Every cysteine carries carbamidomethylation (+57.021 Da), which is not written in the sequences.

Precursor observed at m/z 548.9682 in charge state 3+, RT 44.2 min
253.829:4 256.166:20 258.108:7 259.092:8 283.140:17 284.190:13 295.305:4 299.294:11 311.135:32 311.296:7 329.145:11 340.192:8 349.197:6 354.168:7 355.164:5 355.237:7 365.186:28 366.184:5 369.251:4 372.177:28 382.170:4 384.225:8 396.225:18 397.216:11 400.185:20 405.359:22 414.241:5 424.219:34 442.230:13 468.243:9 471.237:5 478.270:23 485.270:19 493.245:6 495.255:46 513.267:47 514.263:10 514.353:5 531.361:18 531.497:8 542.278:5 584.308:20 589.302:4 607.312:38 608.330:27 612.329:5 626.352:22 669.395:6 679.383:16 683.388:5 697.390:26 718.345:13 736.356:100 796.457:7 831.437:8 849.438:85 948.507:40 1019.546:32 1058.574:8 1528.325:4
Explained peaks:
mz,ion
256.17,int. AAI
258.11,b3
259.09,int. EE
311.14,b4-H2O
329.15,b4
354.17,int. LEE-H2O
355.24,int. AIAV
365.19,y3
369.25,int. AIAI
372.18,int. LEE
424.22,b5-H2O
442.23,b5
478.27,y4
485.27,a6
495.26,b6-H2O
513.27,b6
589.30,y5-H2O
607.31,y5
626.35,b7
669.40,a8
679.38,b8-H2O
697.39,b8
718.35,y6-H2O
736.36,y6
796.46,b9
849.44,y7
948.51,y8
1019.55,y9
Proposed peptides:
1) EGAAIAIAVLEELMSK (0.99)
PTMs: none
Theoretical neutral mass: 1643.8804 Da
Explained intensity: 70%
Bonds covered: 11 of 15
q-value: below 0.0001
Measured neutral mass: 1643.883 Da
Stretches of unproven order: E1-A3, M14-K16

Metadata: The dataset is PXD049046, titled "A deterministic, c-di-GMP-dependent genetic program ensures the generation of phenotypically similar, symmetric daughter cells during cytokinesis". The sample derives from Myxococcus xanthus. Sample details: material: cells; treatment: biotin 100 µM and cephalexin 35 µg/ml; time: 4 h; medium: 1% CTT liquid medium; extract: streptavidin enrichment of biotinylated proteins, on-bead tryptic digest. Digest: trypsin. For these measurements the instrument was Orbitrap Exploris 480 and fragmentation was done by HCD.